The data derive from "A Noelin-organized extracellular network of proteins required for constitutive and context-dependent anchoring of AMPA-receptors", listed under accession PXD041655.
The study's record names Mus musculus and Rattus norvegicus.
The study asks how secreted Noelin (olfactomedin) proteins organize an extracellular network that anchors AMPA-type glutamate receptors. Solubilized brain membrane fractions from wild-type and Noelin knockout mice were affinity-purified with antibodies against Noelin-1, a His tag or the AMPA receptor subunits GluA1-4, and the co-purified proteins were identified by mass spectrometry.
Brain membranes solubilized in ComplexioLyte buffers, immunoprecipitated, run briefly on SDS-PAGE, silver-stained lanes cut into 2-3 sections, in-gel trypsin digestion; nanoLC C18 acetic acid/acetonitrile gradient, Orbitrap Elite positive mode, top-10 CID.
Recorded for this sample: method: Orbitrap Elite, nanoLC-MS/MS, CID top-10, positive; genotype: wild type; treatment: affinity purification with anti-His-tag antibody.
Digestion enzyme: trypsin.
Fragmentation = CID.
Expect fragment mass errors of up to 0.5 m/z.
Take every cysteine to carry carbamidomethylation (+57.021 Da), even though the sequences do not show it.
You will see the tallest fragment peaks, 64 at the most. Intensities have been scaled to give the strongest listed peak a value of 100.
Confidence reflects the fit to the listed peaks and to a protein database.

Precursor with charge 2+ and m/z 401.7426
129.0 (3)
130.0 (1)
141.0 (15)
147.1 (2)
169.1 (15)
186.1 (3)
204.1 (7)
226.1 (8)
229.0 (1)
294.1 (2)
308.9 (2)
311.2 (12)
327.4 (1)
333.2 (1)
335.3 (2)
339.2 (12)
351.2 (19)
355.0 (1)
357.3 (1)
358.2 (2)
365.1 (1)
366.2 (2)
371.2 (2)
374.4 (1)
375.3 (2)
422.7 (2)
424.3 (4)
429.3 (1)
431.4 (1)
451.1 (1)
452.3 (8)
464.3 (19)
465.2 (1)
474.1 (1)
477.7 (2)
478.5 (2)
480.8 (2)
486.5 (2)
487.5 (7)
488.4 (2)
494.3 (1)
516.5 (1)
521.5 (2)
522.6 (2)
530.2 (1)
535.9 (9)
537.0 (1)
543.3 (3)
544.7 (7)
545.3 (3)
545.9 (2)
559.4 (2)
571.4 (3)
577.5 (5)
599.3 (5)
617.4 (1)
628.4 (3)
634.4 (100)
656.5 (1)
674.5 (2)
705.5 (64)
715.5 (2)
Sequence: PAGLIFGK
P(correct): 99%
PTMs: none | Formula: C39H63N9O9 | Monoisotopic mass: 801.4749 Da | Precursor error: -5.3 ppm | Bonds covered: 7 of 7 | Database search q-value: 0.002 | Neutral mass: 801.471 Da | Cleavage: one end was not made by the enzyme | Order not shown by the fragments: none
Explained peaks:
129.0 (3) = unassigned
130.0 (1) = unassigned
141.0 (15) = a2
147.1 (2) = y1
169.1 (15) = b2
186.1 (3) = y2-H2O
204.1 (7) = y2
226.1 (8) = b3
229.0 (1) = unassigned
294.1 (2) = unassigned
308.9 (2) = unassigned
311.2 (12) = a4
327.4 (1) = unassigned
333.2 (1) = unassigned
335.3 (2) = unassigned
339.2 (12) = b4
351.2 (19) = y3
355.0 (1) = unassigned
357.3 (1) = unassigned
358.2 (2) = unassigned
365.1 (1) = unassigned
366.2 (2) = unassigned
371.2 (2) = unassigned
374.4 (1) = unassigned
375.3 (2) = unassigned
422.7 (2) = unassigned
424.3 (4) = a5
429.3 (1) = unassigned
431.4 (1) = unassigned
451.1 (1) = unassigned
452.3 (8) = b5
464.3 (19) = y4
465.2 (1) = y4 iso1
474.1 (1) = unassigned
477.7 (2) = unassigned
478.5 (2) = unassigned
480.8 (2) = unassigned
486.5 (2) = unassigned
487.5 (7) = unassigned
488.4 (2) = unassigned
494.3 (1) = unassigned
516.5 (1) = unassigned
521.5 (2) = unassigned
522.6 (2) = unassigned
530.2 (1) = unassigned
535.9 (9) = unassigned
537.0 (1) = unassigned
543.3 (3) = unassigned
544.7 (7) = unassigned
545.3 (3) = unassigned
545.9 (2) = unassigned
559.4 (2) = unassigned
571.4 (3) = a6
577.5 (5) = y5
599.3 (5) = b6
617.4 (1) = unassigned
628.4 (3) = a7
634.4 (100) = y6
656.5 (1) = unassigned
674.5 (2) = unassigned
705.5 (64) = y7
715.5 (2) = unassigned